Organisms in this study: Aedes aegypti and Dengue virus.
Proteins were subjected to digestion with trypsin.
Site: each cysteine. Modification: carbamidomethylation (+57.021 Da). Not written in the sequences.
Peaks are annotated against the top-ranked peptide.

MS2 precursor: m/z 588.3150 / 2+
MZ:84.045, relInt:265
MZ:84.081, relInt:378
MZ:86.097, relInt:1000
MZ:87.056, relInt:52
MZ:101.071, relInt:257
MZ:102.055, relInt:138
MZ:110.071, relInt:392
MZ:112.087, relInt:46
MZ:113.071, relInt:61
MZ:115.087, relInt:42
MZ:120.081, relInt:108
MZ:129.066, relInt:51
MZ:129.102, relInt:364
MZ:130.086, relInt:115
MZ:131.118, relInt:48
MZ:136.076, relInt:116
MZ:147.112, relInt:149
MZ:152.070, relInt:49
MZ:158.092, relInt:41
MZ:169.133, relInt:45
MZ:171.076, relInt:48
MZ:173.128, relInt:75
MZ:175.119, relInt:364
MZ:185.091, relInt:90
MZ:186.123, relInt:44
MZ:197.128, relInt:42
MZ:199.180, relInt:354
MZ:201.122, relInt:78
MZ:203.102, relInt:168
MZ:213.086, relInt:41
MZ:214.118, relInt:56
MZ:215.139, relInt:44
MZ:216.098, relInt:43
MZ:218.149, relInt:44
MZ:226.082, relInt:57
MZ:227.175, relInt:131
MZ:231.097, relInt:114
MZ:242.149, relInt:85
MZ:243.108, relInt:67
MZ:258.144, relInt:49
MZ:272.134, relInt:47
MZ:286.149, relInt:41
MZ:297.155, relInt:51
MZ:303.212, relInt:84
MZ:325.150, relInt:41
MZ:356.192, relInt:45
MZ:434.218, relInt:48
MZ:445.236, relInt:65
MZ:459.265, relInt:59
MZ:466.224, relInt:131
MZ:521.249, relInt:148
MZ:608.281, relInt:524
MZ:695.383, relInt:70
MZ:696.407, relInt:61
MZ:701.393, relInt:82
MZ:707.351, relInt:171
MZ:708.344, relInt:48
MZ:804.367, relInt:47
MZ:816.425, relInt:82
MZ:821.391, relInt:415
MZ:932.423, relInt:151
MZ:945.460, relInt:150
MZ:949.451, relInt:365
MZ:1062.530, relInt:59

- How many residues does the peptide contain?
  10 residues in total.

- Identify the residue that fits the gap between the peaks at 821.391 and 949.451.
  Gap 128.060: glutamine (Q), residue mass 128.059.

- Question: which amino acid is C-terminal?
  Arginine (R).

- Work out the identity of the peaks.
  [(86.10, "imm(L/I)"), (608.28, "y5"), (821.39, "y7"), (949.45, "y8"), (175.12, "y1"), (199.18, "a2"), (84.05, "imm(Q-NH3)"), (101.07, "imm(Q)"), (707.35, "y6"), (932.42, "y8-NH3"), (521.25, "y4"), (466.22, "y8-H2O^2"), (227.18, "b2"), (242.15, "int. LQ"), (243.11, "int. QN"), (1062.53, "y9"), (214.12, "int. NV"), (87.06, "imm(N)"), (434.22, "y3"), (804.37, "y7-NH3"), (112.09, "imm(R-NH3)"), (356.19, "int. LQN"), (186.12, "int. NV-CO"), (158.09, "y1-NH3"), (286.15, "y2-NH3")]

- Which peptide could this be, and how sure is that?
  ILQNVSSMQR
Confidence: 99%